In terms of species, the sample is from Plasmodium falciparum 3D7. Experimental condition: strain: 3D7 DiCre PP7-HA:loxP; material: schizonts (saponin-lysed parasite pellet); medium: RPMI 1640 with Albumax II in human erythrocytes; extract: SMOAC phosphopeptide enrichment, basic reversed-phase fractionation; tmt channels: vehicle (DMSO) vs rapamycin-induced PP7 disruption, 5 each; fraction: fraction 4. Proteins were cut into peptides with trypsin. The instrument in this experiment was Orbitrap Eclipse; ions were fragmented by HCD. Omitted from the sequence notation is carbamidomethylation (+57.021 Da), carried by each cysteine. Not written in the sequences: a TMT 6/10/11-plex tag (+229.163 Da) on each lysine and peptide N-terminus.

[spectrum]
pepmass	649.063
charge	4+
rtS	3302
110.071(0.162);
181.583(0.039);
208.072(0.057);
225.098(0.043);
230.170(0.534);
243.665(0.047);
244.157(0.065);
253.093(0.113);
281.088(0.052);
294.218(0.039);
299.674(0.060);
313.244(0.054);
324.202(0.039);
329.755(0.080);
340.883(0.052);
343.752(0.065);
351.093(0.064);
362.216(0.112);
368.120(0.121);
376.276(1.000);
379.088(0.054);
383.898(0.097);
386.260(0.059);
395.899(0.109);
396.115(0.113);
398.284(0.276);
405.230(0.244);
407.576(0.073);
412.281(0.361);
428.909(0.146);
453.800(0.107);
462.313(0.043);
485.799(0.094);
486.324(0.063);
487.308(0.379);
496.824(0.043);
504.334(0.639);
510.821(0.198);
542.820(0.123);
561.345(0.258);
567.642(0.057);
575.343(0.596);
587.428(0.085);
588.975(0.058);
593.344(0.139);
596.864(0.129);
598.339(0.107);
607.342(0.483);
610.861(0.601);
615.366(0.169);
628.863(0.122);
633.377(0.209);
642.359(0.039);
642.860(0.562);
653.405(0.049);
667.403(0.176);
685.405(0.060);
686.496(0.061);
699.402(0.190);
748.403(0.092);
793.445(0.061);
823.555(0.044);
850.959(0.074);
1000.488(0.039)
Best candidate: KVHM[Oxidation]NEALS[Phospho]S[Phospho]NDEQK
Confidence: 0.99
Alternatives: -
Modified residues: oxidation on M4, phosphorylation on S9 and phosphorylation on S10; Theoretical neutral mass: 2592.2265 Da; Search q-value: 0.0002; From protein: Uncharacterized protein (PF3D7_0625200, C6KT88); Protein positions: 339-353; Taxon: Plasmodium falciparum; Measured neutral mass: 2592.223 Da
Ions assigned:
110.071	imm(H)
230.170	cleaved tag
244.157	y2-NH3 2+
253.093	LS[Phospho]-CO internal
281.088	LS[Phospho] internal
294.218	b1 2+
324.202	b4 3+
343.752	b2 2+
362.216	b5 3+
376.276	y1
405.230	b6 3+
412.281	b3 2+
428.909	b7 3+
485.799	b4 2+
486.324	y2-H2O
487.308	y2-NH3
504.334	y2
542.820	b5 2+
587.428	b1
598.339	b6-H2O 2+
607.342	b6 2+
615.366	y3-H2O
633.377	y3
642.860	b7 2+
686.496	b2
699.402	b8 2+
748.403	y4
823.555	b3